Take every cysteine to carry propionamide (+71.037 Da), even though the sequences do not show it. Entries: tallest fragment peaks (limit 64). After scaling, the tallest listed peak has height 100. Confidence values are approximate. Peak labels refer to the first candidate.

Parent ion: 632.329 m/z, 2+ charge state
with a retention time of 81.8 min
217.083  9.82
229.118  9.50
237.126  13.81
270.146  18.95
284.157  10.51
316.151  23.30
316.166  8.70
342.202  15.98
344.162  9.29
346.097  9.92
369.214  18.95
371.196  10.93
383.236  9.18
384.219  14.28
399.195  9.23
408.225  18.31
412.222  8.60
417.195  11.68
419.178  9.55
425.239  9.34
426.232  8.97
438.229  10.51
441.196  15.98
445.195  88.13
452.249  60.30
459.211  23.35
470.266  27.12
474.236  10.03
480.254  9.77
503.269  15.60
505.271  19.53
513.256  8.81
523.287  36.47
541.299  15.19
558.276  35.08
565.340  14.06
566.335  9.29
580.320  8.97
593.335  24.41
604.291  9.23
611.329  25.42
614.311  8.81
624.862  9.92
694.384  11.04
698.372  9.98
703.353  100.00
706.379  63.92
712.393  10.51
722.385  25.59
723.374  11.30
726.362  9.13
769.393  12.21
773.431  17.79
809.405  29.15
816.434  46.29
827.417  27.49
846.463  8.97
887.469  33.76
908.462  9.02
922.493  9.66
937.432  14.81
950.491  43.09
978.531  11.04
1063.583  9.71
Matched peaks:
y_2+ +AF	237.126
y_7+	706.379
b_2+ +SE	217.083
b_3+ +V	316.151
b_4+ +E	445.195
b_5+ +I	558.276
b_8+ +PAT	827.417
b_8-H2O+	809.405
internal PAT	270.146
internal VEI	342.202
internal PATV	369.214
internal PATVT	470.266
internal PATVTA	541.299
Top hit: SEVEIPATVTAF
Assignment confidence: 99%
PTMs: none
Calculated mass: 1262.6394 Da
Bond coverage: 6 of 11
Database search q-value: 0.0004
Source protein: Beta-adducin (ADD2, P35612)

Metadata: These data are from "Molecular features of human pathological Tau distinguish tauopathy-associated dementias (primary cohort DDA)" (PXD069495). The sample was sourced from Homo sapiens. Experimental condition: material: cerebral cortex; clinical group: chronic traumatic encephalopathy; extract: sarkosyl-insoluble fraction. The proteins had been digested by trypsin. The mass spectrometer used for acquisition was timsTOF Pro.